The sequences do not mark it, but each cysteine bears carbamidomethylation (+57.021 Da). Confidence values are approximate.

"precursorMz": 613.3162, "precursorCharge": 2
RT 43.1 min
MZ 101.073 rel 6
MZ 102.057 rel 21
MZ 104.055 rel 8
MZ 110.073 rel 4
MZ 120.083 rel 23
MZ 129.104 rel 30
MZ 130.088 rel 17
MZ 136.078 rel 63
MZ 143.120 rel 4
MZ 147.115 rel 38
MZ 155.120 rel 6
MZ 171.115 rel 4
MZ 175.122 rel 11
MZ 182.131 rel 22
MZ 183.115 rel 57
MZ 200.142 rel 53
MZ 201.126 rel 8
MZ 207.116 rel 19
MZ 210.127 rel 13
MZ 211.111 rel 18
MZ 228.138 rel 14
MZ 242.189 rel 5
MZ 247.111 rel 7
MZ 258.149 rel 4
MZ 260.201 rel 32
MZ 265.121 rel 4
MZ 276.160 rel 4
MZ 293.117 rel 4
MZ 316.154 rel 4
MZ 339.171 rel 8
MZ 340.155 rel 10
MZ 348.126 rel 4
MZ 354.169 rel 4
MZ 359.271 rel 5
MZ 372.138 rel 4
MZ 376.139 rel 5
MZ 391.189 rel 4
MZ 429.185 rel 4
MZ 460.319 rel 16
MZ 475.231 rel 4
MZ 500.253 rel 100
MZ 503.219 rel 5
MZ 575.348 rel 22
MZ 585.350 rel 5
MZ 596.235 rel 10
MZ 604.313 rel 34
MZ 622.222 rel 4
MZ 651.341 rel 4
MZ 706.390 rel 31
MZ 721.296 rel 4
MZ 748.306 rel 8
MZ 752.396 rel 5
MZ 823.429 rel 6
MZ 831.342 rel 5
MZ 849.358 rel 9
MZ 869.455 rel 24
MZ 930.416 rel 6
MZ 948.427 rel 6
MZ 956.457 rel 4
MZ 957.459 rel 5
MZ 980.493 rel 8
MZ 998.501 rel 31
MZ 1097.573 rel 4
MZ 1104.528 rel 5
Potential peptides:
  QVEYMDTVIK | 0.99
Formula: C54H88N12O18S | Share of listed intensity explained: 68% | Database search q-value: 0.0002 | Source protein: Hydroxyacid dehydrogenase (CKN69_07155, A0A7Z8G4I7) | Organism: Carnobacterium divergens | Observed mass: 1224.618 Da
Matched peaks: 101.073: a1, 102.057: imm E, 104.055: imm M, 129.104: y1-18, 130.088: y1-17, 136.078: imm Y, 147.115: y1, 183.115: internal TV-18, 200.142: a2, 201.126: internal TV, 210.127: b2-18, 211.111: b2-17, 228.138: b2, 242.189: y2-18, 260.201: y2, 265.121: internal EY-28, 293.117: internal EY, 316.154: internal DTV, 339.171: b3-18, 340.155: b3-17, 348.126: internal MDT, 359.271: y3, 460.319: y4, 503.219: b4-17, 575.348: y5, 604.313: precursor-18^2, 706.390: y6, 748.306: b6-18, 849.358: b7-18, 869.455: y7, 948.427: b8-18, 980.493: y8-18, 998.501: y8, 1097.573: y9

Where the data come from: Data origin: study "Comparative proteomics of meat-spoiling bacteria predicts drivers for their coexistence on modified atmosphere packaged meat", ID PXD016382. Sample details: material: bacterial cells; medium: meat simulation medium; time: exponential growth phase. The proteins underwent trypsin digestion. The mass spectrometer used was Q Exactive HF-X, with HCD as the fragmentation method.